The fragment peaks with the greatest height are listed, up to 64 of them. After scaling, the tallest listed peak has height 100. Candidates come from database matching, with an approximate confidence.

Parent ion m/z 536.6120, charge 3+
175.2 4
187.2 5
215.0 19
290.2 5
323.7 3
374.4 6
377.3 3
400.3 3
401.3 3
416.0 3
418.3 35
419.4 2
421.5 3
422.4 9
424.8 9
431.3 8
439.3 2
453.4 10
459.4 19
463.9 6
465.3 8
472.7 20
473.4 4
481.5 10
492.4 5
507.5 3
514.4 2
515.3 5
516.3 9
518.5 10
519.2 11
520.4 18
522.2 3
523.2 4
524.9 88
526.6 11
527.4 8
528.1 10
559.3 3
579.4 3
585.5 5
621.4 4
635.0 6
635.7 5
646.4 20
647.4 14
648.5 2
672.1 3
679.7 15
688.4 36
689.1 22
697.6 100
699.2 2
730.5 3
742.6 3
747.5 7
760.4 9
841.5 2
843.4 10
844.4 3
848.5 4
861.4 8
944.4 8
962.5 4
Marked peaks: y1 175.2, y2 290.2, y3 418.3, y5 646.4, y6 747.5, y7 848.5, y7^2 424.8, y8^2 481.5, y12^2 697.6, b7 760.4, b8^2 431.3, b9 962.5, y3-18 400.3, y4-18 515.3, y4-17 516.3, y12-18^2 688.4, b8-18^2 422.4, a2 187.2, y3 iso1 419.4
Ranking:
1) LTPSTFLTTIDQDR - 99%
Elemental formula: C70H114N18O25; Monoisotopic mass: 1606.8203 Da; Precursor mass error: -3.8 ppm; Matched intensity: 41%; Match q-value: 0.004; Specificity: one end was not made by the enzyme

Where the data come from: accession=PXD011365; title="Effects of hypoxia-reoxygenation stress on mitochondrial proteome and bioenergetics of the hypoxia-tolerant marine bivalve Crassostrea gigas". The sample analysed here came from Magallana gigas. Sample conditions: material: gill mitochondria. Protease used: trypsin. Note that fragmentation was by CID. Low-resolution MS/MS; allow 0.5 m/z on fragment masses.